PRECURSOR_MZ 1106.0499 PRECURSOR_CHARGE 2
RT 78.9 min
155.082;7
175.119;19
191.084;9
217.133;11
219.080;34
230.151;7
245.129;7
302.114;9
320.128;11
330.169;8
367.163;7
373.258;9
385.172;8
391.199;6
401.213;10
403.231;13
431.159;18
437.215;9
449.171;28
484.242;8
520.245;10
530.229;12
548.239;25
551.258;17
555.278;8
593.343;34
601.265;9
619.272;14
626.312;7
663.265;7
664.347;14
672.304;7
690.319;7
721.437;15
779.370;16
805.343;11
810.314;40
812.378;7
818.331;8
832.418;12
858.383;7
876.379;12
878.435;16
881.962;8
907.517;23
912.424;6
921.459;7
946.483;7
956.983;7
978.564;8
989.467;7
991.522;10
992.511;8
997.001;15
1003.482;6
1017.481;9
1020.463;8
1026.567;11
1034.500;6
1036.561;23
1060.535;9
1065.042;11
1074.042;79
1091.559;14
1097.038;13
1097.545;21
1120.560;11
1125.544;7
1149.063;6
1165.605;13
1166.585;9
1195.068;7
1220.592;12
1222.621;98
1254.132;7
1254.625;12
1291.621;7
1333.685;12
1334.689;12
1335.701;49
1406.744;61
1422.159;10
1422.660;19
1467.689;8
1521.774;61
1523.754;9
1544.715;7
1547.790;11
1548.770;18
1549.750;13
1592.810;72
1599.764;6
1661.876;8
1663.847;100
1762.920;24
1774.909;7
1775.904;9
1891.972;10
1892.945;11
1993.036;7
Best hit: M[+15.9949]ATEVAADALGEEWKGYVVR
Assignment confidence: 0.99
Monoisotopic mass: 2210.0678 Da; Intensity explained: 64%; Backbone bonds with an ion: 16 of 19; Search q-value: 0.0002; Organism: Homo sapiens; Observed mass: 2210.085 Da; Stretches of unproven order: M1-A2, G16-Y17
Labelled peaks: b2-CH4SO+ at 155.082, y1+ at 175.119, a2+ at 191.084, b2+ at 219.080, b3-H2O+ at 302.114, b3+ at 320.128, int(TEV) at 330.169, y3+ at 373.258, b4-CH4SO+ at 385.172, b4-H2O+ at 431.159, b4+ at 449.171, b5-CH4SO+ at 484.242, a5+ at 520.245, b5-H2O+ at 530.229, b5+ at 548.239, b6-CH4SO+ at 555.278, y5+ at 593.343, b6-H2O+ at 601.265, b6+ at 619.272, b7-CH4SO+ at 626.312, b7-H2O+ at 672.304, b7+ at 690.319, y6+ at 721.437, b8+ at 805.343, b9-CH4SO+ at 812.378, b9+ at 876.379, y16++ at 881.962, y7+ at 907.517, y17++ at 946.483, b10+ at 989.467, y18++ at 997.001, y8+ at 1036.561, precursor-CH4SO++ at 1074.042, precursor-H2O++ at 1097.038, precursor-H2O++ iso1 at 1097.545, y9+ at 1165.605, y10+ at 1222.621, y11+ at 1335.701, y12+ at 1406.744, y13+ at 1521.774, y14+ at 1592.810, y15+ at 1663.847, y16+ at 1762.920, y17+ at 1891.972

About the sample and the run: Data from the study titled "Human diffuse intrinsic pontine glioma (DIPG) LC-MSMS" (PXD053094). The sample under study is from Homo sapiens. Proteins were subjected to digestion with trypsin. Instrument: Q Exactive HF (fragmentation by HCD).